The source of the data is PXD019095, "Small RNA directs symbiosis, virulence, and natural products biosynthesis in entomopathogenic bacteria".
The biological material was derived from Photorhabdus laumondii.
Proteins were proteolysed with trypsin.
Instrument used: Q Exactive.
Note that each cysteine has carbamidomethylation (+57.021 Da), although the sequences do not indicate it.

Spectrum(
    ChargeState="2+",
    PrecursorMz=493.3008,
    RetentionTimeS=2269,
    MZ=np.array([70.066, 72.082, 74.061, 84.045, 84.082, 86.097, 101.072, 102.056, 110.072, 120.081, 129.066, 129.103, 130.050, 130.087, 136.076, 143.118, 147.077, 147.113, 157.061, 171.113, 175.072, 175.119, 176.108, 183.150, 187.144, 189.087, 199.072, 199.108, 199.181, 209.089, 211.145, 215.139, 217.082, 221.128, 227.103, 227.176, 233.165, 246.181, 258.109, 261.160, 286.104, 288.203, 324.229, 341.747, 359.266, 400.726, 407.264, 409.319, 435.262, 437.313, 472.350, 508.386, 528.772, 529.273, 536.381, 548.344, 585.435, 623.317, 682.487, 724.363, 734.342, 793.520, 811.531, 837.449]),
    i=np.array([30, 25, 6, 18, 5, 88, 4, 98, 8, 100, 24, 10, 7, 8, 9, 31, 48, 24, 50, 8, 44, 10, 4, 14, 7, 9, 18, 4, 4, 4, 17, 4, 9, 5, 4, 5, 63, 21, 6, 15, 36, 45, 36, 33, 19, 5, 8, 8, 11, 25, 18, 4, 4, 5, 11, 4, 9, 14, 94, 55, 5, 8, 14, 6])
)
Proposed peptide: SSEPLLIVK, probability 99%
Mods: none | Calculated mass: 984.5855 Da | Explained intensity: 64% | Backbone bonds with an ion: 7 of 8 | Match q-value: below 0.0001 | Source protein: Oligopeptide ABC transporter ATP-binding protein OppD (oppD, A0A6L9JQN0) | Residues: 9-17 | Measured neutral mass: 984.587 Da | Order not shown by the fragments: none
What each peak is: Imm-E at 102.06; y6 at 682.49; Imm-L/I at 86.10; b2-H2O at 157.06; a2 at 147.08; b2 at 175.07; b3-H2O at 286.10; int PLL at 324.23; y6++ at 341.75; Imm-P at 70.07; Imm-V at 72.08; int PLLI at 437.31; y1 at 147.11; y2 at 246.18; y3 at 359.27; Imm-E-H2O at 84.05; int SE-H2O at 199.07; y4 at 472.35; int PL at 211.15; int PL-CO at 183.15; y7 at 811.53; int PLLIV at 536.38; y1-H2O at 129.10; y5 at 585.44; int SE at 217.08; int SE-CO at 189.09; y1-NH3 at 130.09; y7-H2O at 793.52; int LL at 227.18; Imm-K-NH3 at 84.08; int LL-CO at 199.18; int EP at 227.10; int EP-H2O at 209.09; int EP-CO at 199.11